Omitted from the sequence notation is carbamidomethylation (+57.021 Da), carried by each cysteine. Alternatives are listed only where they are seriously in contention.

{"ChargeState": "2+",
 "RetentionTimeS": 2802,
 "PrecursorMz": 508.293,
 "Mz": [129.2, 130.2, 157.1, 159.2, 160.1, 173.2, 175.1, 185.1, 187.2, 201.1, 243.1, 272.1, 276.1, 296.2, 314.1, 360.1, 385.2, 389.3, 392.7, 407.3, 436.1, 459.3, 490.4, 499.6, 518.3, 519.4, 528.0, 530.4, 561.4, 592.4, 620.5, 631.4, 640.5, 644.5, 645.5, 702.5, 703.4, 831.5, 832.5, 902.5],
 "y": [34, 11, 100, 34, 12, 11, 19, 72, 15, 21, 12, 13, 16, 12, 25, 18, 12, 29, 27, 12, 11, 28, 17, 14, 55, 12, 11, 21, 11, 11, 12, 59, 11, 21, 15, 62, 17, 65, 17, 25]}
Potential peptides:
  LAEAIELTR (0.99)
Modifications: none
Formula: C44H78N12O15
Explained intensity: 60%
Bond coverage: 8 of 8
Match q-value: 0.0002
Measured neutral mass: 1014.571 Da
Residues whose order the peaks leave open: none
Fragment matches:
157.1 a2
175.1 y1
185.1 b2
276.1 y2
296.2 b3-H2O
314.1 b3
385.2 b4
389.3 y3
518.3 y4
519.4 y4 M+1
631.4 y5
702.5 y6
703.4 y6 M+1
831.5 y7
832.5 y7 M+1
902.5 y8

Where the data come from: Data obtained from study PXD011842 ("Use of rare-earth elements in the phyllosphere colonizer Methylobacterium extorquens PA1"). The material is from Methylorubrum extorquens PA1. Conditions of this sample: strain: PA1; material: bacterial cells; setting: in planta (Arabidopsis thaliana phyllosphere). Cleavage enzyme: trypsin. Instrument: Orbitrap Fusion (fragmentation by HCD). Expect fragment mass errors of up to 0.5 m/z.